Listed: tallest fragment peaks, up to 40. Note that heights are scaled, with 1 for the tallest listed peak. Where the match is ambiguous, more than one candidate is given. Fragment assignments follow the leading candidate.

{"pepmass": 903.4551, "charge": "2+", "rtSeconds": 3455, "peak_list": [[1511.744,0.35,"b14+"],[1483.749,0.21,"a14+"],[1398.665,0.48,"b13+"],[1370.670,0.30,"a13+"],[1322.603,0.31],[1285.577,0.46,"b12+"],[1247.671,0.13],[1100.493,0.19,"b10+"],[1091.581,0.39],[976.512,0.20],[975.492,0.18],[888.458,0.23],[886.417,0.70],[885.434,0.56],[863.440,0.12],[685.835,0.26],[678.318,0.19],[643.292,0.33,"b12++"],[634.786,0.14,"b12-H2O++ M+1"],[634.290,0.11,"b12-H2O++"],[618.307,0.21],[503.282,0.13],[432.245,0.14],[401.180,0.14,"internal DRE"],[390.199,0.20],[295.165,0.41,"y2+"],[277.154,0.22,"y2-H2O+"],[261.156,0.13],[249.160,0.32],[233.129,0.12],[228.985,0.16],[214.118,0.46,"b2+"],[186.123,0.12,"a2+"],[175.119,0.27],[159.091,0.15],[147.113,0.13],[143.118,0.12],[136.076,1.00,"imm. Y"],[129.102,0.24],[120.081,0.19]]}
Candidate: VNVNTGDREDQGILYL (high, 85%)
Modified residues: none
Chemical formula: C77H124N22O28
Calculated monoisotopic mass: 1804.8955 Da
Bonds covered: 5 of 15
Cleavage: one end was not made by the enzyme

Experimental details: Experimental condition: organism: Metallosphaera javensis; material: whole cells; treatment: none (host monoculture). The peptides come from proteins digested with trypsin. The instrument was Orbitrap Exploris 480, and the fragmentation method was HCD.